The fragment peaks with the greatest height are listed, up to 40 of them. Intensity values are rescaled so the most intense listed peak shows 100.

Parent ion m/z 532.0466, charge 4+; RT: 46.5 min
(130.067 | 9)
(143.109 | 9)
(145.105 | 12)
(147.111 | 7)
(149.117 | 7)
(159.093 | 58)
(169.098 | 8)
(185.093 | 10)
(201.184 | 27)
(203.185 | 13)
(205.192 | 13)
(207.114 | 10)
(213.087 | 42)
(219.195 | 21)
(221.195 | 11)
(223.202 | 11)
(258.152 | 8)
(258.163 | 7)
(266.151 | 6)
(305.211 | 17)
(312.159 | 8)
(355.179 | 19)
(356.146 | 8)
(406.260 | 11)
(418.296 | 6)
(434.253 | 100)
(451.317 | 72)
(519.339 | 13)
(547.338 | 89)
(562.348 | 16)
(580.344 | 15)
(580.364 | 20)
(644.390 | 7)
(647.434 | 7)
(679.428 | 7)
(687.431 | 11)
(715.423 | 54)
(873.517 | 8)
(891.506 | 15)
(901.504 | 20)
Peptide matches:
#1 [+304.2054]-ELPAWVSFPDVEK[+304.2054]: almost certain, 99%
Modifications: an iTRAQ 8-plex tag on the N-terminus and an iTRAQ 8-plex tag on K13 | Elemental formula: C86[13C]14H153N21[15N]2O27 | Calculated monoisotopic mass: 2124.1717 Da | Bond coverage: 9 of 12 | Measured neutral mass: 2124.157 Da
Fragment assignments: [(159.093, "W immonium"), (169.098, "internal-PA"), (185.093, "internal-PD-CO"), (213.087, "internal-PD"), (305.211, "cleaved tag"), (406.260, "a1+"), (434.253, "b1+"), (451.317, "y1+"), (519.339, "a2+"), (547.338, "b2+"), (562.348, "y2-H2O+"), (580.364, "y2+"), (644.390, "b3+"), (679.428, "y3+"), (687.431, "a4+"), (715.423, "b4+"), (891.506, "y5+"), (901.504, "b5+")]

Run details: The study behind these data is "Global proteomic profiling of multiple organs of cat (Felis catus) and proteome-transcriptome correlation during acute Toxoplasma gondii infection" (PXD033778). Sample species: Felis catus. Conditions of this sample: time: 7 days post-infection. The peptides result from digestion with trypsin. The instrument was TripleTOF 5600.